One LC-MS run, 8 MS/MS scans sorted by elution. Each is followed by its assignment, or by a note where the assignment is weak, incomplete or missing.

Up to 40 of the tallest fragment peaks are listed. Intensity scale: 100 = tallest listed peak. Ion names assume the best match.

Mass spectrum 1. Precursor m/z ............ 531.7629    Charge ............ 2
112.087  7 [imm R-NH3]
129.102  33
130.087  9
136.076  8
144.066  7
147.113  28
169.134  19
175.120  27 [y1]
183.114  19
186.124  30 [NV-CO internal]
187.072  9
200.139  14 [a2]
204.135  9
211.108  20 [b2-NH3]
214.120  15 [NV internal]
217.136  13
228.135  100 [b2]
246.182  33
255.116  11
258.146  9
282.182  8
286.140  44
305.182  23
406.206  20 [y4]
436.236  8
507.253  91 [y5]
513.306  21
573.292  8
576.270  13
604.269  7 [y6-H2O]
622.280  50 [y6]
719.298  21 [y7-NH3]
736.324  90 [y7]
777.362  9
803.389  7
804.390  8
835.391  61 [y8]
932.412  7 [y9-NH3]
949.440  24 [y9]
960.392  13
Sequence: INVNN[Deamidated]TGSSR (98%)
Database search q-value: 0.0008 | Residues whose order the peaks leave open: G7-S9

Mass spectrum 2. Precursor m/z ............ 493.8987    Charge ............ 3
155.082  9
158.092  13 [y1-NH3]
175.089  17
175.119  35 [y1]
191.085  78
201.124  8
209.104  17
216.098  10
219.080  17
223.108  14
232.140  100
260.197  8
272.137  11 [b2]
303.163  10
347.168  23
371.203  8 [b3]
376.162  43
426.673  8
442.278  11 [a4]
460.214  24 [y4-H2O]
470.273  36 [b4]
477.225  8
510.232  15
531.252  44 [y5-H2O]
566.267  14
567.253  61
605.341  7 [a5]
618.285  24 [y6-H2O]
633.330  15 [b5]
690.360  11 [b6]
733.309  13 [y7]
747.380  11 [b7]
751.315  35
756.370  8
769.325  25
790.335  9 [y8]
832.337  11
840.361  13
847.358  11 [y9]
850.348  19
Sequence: DRVVYGGN[Ammonia-loss]SADSTR (75%)

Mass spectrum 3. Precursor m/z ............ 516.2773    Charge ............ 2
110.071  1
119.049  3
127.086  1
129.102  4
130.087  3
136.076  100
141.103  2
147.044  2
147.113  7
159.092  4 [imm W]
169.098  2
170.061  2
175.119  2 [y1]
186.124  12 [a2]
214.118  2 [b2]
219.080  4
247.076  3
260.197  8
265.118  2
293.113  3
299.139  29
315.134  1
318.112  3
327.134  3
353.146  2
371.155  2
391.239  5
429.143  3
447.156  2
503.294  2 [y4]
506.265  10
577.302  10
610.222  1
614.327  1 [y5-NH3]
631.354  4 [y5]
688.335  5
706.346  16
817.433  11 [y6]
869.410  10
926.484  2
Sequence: NVWQQSIR selected as M+1 (75%)

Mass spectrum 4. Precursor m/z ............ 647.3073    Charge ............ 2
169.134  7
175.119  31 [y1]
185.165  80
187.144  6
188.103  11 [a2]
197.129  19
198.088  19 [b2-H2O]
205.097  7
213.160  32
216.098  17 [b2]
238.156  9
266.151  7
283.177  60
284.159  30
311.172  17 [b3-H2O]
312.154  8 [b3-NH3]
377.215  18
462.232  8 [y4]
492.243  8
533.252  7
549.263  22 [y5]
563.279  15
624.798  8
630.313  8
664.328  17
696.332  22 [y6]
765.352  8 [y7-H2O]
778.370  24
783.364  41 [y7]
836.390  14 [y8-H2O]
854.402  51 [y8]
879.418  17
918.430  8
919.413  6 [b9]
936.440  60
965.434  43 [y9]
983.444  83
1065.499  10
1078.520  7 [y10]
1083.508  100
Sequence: NTIE[Dehydrated]ASFSSAER (85%)
Residues whose order the peaks leave open: N1-T2, A10-E11

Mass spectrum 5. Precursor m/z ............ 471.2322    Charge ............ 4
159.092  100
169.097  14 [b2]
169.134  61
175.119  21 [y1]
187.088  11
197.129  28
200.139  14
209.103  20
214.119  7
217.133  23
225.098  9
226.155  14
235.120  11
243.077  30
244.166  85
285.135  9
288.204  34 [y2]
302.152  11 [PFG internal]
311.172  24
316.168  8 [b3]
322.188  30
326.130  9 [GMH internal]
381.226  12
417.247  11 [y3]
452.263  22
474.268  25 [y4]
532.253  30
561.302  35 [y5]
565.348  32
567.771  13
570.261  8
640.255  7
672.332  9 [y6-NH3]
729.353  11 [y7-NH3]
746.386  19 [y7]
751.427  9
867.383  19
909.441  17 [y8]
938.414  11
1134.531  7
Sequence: APFGMHFK[Carbamidomethyl]YGQSGEIR (40%); alternatively APFGMH[Carbamidomethyl]FKYGQSGEIR (25%); alternatively APFGM[Carbamidomethyl]HFKYGQSGEIR (5%)

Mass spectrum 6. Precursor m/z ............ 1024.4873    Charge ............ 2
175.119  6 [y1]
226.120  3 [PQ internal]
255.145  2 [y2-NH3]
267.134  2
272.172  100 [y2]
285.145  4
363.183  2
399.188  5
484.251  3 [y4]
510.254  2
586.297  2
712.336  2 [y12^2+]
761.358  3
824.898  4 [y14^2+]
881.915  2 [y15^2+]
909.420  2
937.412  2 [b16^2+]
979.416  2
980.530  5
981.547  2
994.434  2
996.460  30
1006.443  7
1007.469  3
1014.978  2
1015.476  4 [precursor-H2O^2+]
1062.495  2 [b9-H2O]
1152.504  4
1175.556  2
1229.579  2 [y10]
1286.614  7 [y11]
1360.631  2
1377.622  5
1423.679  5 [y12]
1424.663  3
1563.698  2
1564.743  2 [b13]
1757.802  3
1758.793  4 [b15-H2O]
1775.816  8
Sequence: [Carbamyl]-LENPQHGNFNEQLPDPR (85%)
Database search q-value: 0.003 | Residues whose order the peaks leave open: L1-E2, P4-Q5, N8-L13, P14-D15

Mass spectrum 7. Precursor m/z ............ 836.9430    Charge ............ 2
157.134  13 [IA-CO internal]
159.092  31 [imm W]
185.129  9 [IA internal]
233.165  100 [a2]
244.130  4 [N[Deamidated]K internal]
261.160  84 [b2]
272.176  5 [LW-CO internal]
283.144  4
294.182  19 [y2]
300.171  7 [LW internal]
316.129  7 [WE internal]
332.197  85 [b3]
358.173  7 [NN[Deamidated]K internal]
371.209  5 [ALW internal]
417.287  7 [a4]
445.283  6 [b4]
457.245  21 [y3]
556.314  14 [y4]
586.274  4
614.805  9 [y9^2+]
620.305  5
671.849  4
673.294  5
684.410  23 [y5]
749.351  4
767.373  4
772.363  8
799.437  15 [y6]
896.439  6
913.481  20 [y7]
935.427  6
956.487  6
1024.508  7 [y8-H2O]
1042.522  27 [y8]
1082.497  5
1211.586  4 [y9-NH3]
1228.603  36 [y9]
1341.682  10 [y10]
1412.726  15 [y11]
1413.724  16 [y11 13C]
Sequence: FIALWENN[Deamidated]KVYFK (98%)
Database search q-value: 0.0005 | Residues whose order the peaks leave open: F1-I2, F12-K13

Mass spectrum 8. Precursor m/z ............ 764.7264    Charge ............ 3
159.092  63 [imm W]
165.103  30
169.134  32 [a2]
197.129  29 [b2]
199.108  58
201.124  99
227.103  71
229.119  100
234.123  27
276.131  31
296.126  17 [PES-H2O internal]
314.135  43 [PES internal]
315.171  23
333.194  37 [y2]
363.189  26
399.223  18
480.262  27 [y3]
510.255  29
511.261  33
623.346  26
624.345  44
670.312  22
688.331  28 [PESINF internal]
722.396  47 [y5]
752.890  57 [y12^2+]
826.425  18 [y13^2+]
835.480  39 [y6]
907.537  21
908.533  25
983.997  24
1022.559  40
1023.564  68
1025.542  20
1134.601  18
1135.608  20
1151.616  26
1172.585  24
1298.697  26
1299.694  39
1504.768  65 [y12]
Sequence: VPESINFPAEEDKILEFWK selected as M+1 (85%); alternatively VPESIN[Deamidated]FPAEEDKILEFWK (5%)
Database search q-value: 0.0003 | Residues whose order the peaks leave open: V1-P2, E3-N6, P8-K13, L15-E16, W18-K19

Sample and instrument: In terms of species, the sample is from Bombyx mori. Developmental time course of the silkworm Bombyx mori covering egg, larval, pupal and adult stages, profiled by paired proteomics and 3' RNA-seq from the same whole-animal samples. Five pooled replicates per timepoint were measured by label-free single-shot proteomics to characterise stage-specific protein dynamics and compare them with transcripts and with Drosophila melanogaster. Recorded for this sample: material: whole animal; time: egg, freshly laid (white); stage: egg. Protein digestion was performed with trypsin. MS/MS on Orbitrap Exploris 480, fragmentation by HCD.